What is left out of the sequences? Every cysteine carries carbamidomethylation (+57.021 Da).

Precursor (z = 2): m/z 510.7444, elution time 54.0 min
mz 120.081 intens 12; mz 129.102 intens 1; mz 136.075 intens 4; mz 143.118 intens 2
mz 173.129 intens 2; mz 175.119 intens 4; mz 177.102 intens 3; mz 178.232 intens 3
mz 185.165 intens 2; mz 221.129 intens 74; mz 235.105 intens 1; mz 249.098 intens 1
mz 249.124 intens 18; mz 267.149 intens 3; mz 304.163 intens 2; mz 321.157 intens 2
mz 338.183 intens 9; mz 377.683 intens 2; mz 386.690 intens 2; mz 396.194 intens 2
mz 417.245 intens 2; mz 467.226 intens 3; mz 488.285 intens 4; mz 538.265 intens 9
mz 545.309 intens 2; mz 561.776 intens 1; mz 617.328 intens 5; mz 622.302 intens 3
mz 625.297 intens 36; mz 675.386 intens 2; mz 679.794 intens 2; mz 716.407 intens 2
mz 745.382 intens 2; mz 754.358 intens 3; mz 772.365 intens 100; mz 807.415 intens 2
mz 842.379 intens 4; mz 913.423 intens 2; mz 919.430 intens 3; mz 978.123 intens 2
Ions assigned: 120.08 -> imm(F), 136.08 -> imm(Y), 175.12 -> y1, 221.13 -> a2, 249.12 -> b2, 321.16 -> y2-NH3, 338.18 -> y2, 377.68 -> y6-H2O(2+), 386.69 -> y6(2+), 396.19 -> b3, 467.23 -> y3, 538.27 -> y4, 625.30 -> y5, 754.36 -> y6-H2O, 772.37 -> y6, 919.43 -> y7
Peptide: TFFSAEYR (prob. 99%)
Precursor neutral mass: 1019.474 Da

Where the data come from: The proteins had been digested by trypsin. Fragment spectra were generated by HCD and measured on Orbitrap Fusion Lumos.